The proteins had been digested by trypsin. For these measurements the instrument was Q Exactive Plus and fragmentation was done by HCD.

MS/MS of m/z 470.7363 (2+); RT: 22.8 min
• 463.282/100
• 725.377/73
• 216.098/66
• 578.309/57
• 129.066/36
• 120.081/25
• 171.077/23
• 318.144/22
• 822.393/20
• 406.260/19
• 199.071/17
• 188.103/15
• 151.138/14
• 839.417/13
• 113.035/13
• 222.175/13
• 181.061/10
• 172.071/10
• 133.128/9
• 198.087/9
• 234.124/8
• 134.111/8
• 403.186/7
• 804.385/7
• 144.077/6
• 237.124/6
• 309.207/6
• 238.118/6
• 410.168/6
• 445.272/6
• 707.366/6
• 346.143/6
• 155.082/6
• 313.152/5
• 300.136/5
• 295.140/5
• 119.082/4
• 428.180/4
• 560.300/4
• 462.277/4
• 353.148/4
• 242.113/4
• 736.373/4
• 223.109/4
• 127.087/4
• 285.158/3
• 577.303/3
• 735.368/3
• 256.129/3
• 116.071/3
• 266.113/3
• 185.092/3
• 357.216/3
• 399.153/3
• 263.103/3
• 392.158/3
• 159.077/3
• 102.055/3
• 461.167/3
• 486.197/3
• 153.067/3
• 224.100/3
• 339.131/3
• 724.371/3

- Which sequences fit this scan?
  TNFDGPSAK(+4)
Assignment confidence: confident
Also possible: none in contention

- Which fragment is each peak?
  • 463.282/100 y5
• 725.377/73 y7
• 216.098/66 b2
• 578.309/57 y6
• 129.066/36 ?
• 120.081/25 imm. F
• 171.077/23 ?
• 318.144/22 ?
• 822.393/20 y8-NH3
• 406.260/19 y4
• 199.071/17 b2-NH3
• 188.103/15 a2
• 151.138/14 y1
• 839.417/13 y8
• 113.035/13 ?
• 222.175/13 y2
• 181.061/10 ?
• 172.071/10 ?
• 133.128/9 y1-H2O
• 198.087/9 b2-H2O
• 234.124/8 ?
• 134.111/8 y1-NH3
• 403.186/7 ?
• 804.385/7 ?
• 144.077/6 ?
• 237.124/6 ?
• 309.207/6 y3
• 238.118/6 internal-PSA-H2O
• 410.168/6 ?
• 445.272/6 y5-H2O
• 707.366/6 y7-H2O
• 346.143/6 b3-NH3
• 155.082/6 internal-GP
• 313.152/5 internal-GPSA
• 300.136/5 ?
• 295.140/5 ?
• 119.082/4 ?
• 428.180/4 ?
• 560.300/4 y6-H2O
• 462.277/4 ?
• 353.148/4 ?
• 242.113/4 internal-GPS
• 736.373/4 ?
• 223.109/4 ?
• 127.087/4 internal-GP-CO
• 285.158/3 ?
• 577.303/3 ?
• 735.368/3 ?
• 256.129/3 internal-PSA
• 116.071/3 ?
• 266.113/3 ?
• 185.092/3 internal-PS
• 357.216/3 ?
• 399.153/3 ?
• 263.103/3 internal-FD
• 392.158/3 ?
• 159.077/3 internal-SA
• 102.055/3 ?
• 461.167/3 b4-NH3
• 486.197/3 ?
• 153.067/3 ?
• 224.100/3 ?
• 339.131/3 ?
• 724.371/3 ?

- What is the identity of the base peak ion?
  That peak, m/z 463.282, is y5: the last 5 residues (GPSAK), charge 1+.

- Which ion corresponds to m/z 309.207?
  m/z: 309.207 | Ion: y3 | Description: the last 3 residues (SAK), charge 1+

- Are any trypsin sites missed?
  There are none.